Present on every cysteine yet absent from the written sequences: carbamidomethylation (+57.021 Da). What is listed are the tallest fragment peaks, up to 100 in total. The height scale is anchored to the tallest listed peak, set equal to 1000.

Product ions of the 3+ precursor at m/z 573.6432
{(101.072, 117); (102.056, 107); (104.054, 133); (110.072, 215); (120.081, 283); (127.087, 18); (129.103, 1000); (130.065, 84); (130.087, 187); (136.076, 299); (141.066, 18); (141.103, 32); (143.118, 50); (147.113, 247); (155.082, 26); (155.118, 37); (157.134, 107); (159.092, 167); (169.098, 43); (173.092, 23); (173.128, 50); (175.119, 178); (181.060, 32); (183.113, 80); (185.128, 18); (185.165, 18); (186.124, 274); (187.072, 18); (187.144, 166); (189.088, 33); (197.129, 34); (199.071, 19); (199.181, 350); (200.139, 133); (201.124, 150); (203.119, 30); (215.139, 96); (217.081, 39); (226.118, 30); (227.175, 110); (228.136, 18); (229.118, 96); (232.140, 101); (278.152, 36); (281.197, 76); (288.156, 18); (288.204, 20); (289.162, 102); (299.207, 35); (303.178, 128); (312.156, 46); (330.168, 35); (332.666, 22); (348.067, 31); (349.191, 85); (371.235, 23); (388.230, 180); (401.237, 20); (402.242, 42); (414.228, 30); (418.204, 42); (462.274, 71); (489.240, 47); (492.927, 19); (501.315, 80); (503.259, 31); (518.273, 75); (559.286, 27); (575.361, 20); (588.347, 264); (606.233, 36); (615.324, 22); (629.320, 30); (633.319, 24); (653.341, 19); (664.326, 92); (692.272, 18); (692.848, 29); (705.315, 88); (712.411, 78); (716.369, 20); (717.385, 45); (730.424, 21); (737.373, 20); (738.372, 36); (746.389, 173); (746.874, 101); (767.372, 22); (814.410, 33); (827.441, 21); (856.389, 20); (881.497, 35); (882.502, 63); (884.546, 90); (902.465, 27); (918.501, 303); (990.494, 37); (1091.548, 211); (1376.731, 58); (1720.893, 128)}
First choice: GKLDTITYDHLLAMK 0.99
PTMs: none
Calculated monoisotopic mass: 1717.9073 Da
Precursor error: +0.3 ppm
Intensity explained: 36%
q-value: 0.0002
Species: Trypanosoma brucei
Precursor neutral mass: 1717.908 Da
Order not fixed by the main ion series: G1-K2, T5-I6
Identified fragments: 104.05 -> M immonium | 110.07 -> H immonium | 129.10 -> y1-H2O+ | 130.09 -> y1-NH3+ | 136.08 -> Y immonium | 141.10 -> b3-H2O++ | 147.11 -> y1+ | 169.10 -> b2-NH3+ | 186.12 -> b2+ | 278.15 -> y2+ | 281.20 -> b3-H2O+ | 299.21 -> b3+ | 349.19 -> y3+ | 414.23 -> b4+ | 462.27 -> y4+ | 575.36 -> y5+ | 629.32 -> b11++ | 653.34 -> y11++ | 712.41 -> y6+ | 827.44 -> y7+ | 990.49 -> y8+ | 1091.55 -> y9+

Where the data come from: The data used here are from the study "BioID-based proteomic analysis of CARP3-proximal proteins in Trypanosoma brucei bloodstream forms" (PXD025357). The biological material was derived from Trypanosoma brucei. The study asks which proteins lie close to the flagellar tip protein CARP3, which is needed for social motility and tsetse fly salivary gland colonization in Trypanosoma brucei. Sample conditions: material: cells; time: bloodstream form. Enzyme: trypsin. The mass spectrometer used for acquisition was Q Exactive. The peak lists were processed by MaxQuant, which moves fragments of known charge to their 1+ m/z.